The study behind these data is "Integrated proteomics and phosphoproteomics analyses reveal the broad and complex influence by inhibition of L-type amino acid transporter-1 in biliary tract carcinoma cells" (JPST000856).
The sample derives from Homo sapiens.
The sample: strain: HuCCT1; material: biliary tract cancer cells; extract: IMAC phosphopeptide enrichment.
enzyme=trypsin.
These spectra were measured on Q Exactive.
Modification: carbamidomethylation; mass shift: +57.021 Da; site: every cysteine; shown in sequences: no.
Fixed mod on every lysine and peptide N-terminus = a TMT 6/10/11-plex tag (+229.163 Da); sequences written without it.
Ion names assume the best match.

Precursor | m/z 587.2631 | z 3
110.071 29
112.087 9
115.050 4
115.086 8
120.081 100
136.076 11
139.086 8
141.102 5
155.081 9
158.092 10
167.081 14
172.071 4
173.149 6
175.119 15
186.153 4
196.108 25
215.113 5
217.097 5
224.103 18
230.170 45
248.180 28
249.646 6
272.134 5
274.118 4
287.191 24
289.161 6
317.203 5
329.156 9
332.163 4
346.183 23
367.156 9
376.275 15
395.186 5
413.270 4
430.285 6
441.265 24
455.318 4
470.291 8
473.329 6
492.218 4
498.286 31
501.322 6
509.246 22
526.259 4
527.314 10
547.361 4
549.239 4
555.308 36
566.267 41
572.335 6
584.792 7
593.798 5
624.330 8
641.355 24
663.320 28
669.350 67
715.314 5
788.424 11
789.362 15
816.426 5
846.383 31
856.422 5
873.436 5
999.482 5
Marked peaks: 175.119 y(1) +R, 289.161 y(3) +GG, 346.183 y(4) +G, 509.246 y(5) +Y, 566.267 y(6) +G, 663.320 y(7) +P, 332.163 y(7)^2, 287.191 b(1) +G, 441.265 b(3) +PG, 498.286 b(4) +G, 555.308 b(5) +G, 669.350 b(6) +N, 816.426 b(7) +F, 873.436 b(8) +G, 158.092 y(1)-NH3, 215.113 y(2)-NH3, 272.134 y(3)-NH3, 329.156 y(4)-NH3, 492.218 y(5)-NH3, 549.239 y(6)-NH3, 789.362 y(9)-H3PO4, 395.186 y(9)-H3PO4^2, 846.383 y(10)-H3PO4, 999.482 b(10)-H3PO4, 413.270 a(3), 470.291 a(4), 527.314 a(5), 641.355 a(6), 788.424 a(7), 115.050 GG internal, 155.081 PG internal, 172.071 GN internal, 112.087 imm. R-NH3, 120.081 imm. F, 136.076 imm. Y, 230.170 cleaved tag
Peptide call: GPGGGNFGGS[+79.9663]PGYGGGR 99%
Elemental formula: C69[13C]4H108N22[15N]O26P | Error: -0.2 ppm | Matched intensity: 72% | Organism: Homo sapiens | Observed mass: 1758.767 Da | Specificity: one end was not made by the enzyme | Order not fixed by the main ion series: P2-G3, G9-S10